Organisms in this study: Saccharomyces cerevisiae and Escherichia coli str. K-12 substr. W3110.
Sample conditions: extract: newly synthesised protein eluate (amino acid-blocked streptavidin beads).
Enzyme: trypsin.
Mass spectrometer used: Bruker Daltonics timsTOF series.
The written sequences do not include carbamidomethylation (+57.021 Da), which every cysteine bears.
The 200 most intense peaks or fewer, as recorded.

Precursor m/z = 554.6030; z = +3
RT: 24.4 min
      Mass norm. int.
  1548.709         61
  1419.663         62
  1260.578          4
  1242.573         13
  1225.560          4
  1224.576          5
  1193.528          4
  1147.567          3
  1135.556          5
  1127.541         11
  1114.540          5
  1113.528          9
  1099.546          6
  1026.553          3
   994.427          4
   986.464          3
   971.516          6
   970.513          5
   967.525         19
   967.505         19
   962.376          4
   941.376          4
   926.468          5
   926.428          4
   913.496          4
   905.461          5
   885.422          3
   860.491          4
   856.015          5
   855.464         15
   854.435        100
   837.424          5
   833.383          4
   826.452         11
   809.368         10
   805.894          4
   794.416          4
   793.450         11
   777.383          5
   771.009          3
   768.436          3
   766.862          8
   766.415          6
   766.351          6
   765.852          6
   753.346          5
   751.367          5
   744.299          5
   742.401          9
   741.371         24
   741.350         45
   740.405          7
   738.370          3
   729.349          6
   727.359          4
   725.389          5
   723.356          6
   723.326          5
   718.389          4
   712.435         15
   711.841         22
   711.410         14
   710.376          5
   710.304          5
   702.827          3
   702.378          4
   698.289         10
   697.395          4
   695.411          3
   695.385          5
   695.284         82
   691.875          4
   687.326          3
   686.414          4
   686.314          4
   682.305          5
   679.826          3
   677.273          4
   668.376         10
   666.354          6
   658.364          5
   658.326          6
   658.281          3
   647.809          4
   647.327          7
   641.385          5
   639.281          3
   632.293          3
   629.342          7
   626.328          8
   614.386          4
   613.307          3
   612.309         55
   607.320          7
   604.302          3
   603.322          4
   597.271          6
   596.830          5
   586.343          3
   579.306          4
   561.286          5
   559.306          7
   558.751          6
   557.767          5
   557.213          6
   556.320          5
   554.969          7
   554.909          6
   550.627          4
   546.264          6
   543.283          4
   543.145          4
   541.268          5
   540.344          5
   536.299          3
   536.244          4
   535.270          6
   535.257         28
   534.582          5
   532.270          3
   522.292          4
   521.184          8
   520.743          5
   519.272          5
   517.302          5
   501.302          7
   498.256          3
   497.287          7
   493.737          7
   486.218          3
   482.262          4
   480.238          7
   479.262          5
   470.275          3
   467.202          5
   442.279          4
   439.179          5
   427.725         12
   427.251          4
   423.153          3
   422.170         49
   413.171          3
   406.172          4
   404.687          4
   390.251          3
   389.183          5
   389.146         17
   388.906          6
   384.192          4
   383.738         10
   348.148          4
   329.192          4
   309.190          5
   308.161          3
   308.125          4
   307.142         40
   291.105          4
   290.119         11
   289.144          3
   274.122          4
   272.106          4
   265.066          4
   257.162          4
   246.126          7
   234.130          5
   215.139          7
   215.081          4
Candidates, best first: {"LEARPTADLCIDCK": 0.99}
Modifications: only the fixed ones | Elemental formula: C68H116N20O24S2 | Bond coverage: 9 of 13 | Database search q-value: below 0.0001 | Species: Escherichia coli | Neutral mass: 1660.787 Da
What each peak is: 215.139 a2+, 246.126 LC-CO internal, 274.122 LC internal, 290.119 y2-NH3+, 307.142 y2+, 348.148 y5++, 389.146 DLC internal, 404.687 y6++, 422.170 y3+, 427.725 b8++, 442.279 a4+, 470.275 b4+, 498.256 PTADL internal, 535.257 y4+, 612.309 b11-NH3++, 668.376 b6+, 677.273 y5-H2O+, 695.284 y5+, 765.852 y13-H2O++, 766.351 y13-H2O++ 13C, 837.424 b8-NH3+, 854.435 b8+, 967.525 b9+, 994.427 y8+, 1127.541 b10+, 1419.663 y12+, 1548.709 y13+